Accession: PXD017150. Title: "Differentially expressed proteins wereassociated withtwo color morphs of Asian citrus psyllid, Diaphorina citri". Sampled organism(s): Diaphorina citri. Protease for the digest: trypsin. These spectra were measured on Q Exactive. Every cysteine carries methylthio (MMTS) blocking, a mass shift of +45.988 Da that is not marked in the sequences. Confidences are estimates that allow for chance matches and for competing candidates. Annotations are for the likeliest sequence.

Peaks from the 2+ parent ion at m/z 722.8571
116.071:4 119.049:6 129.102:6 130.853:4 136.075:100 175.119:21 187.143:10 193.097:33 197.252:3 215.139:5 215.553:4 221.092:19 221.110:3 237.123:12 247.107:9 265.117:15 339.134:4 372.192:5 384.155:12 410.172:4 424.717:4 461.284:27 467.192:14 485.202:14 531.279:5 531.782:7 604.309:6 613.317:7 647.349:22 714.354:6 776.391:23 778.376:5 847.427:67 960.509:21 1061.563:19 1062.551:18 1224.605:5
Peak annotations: 175.119 (y1); 461.284 (y4); 647.349 (y6); 776.391 (y7); 847.427 (y8); 960.509 (y9); 1061.563 (y10); 531.279 (y10^2+); 221.092 (b2); 384.155 (b3); 485.202 (b4); 604.309 (y11-17^2+); 467.192 (b4-18); 193.097 (a2); 187.143 (int(TL-28)); 215.139 (int(TL)); 237.123 (int(YT-28)); 247.107 (int(YT-18)); 265.117 (int(YT)); 136.075 (immonium Y)
Rank 1: GYYTLAEADGTKR
Confidence: confident
Chemical formula: C63H97N17O22
Theoretical neutral mass: 1443.6994 Da
Precursor mass error: +0.2 ppm
Matched intensity: 83%
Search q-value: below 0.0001
Measured neutral mass: 1443.700 Da
Residues whose order the peaks leave open: G1-Y2, A8-D9, G10-K12